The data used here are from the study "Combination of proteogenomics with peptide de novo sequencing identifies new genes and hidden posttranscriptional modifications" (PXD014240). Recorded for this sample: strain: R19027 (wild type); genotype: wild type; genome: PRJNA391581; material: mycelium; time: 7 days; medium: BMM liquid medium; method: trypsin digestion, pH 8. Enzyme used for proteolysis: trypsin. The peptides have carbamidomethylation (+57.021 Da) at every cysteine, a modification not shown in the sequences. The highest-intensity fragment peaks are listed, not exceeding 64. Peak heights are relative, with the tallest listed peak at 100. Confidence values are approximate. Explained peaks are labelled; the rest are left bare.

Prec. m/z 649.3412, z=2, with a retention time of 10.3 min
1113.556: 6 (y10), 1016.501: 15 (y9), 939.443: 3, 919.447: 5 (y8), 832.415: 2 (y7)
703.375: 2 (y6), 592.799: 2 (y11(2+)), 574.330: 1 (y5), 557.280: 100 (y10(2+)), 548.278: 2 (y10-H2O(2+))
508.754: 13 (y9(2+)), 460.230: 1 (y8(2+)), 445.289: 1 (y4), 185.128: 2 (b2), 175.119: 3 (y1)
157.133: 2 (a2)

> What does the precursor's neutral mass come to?
The calculation (m/z − 1.00728) × 2 returns 1296.668 Da.

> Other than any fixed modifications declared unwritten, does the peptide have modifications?
No, nothing to report.

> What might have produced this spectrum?
IAPPSEEEAAKR [confident, 99%]

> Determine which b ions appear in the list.
b2.

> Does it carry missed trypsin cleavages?
1 left uncut: after K11.

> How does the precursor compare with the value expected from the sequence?
The m/z should be 649.3410 in theory, so the error is +0.4 ppm.